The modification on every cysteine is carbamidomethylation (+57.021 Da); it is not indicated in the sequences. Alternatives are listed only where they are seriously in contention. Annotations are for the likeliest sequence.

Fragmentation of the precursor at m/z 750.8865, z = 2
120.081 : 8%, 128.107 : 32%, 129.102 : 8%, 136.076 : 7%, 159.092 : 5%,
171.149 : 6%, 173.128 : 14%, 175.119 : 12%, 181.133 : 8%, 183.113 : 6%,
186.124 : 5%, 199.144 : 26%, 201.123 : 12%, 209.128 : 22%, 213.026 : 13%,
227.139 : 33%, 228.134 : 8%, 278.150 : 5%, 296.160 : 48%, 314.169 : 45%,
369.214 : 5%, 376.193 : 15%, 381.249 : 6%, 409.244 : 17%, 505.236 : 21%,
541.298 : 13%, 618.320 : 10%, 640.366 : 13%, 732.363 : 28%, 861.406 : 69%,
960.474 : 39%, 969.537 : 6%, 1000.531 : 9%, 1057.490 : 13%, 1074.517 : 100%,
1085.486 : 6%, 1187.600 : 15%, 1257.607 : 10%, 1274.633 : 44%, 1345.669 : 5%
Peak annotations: 128.107 -> a1+ | 173.128 -> internal SI-CO | 175.119 -> y1+ | 183.113 -> internal SI-H2O | 199.144 -> a2+ | 201.123 -> internal SI | 209.128 -> b2-H2O+ | 227.139 -> b2+ | 228.134 -> internal IN | 296.160 -> b3-H2O+ | 314.169 -> b3+ | 376.193 -> y3+ | 409.244 -> b4-H2O+ | 505.236 -> y4+ | 541.298 -> b5+ | 618.320 -> y5+ | 640.366 -> b6+ | 732.363 -> y6+ | 861.406 -> y7+ | 960.474 -> y8+ | 1057.490 -> y9-NH3+ | 1074.517 -> y9+ | 1187.600 -> y10+ | 1257.607 -> y11-NH3+ | 1274.633 -> y11+ | 1345.669 -> y12+
Match: (+42.01)-LASINVENIESNR
P(correct): 0.85
Also possible: none found
Elemental formula: C62H105N19O24 | Intensity explained: 87% | Bonds covered: 11 of 12 | Measured neutral mass: 1499.758 Da | Stretches of unproven order: S11-N12

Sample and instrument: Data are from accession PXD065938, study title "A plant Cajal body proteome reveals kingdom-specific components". The sample was prepared from Nicotiana benthamiana. Conditions of this sample: material: leaf; extract: streptavidin-enriched biotinylated proteins; treatment: biotin labelling; method: Q Exactive HF, top7; pooled peak list. The digesting enzyme was trypsin. Fragment m/z values are singly charged equivalents where a charge could be assigned, and as recorded otherwise.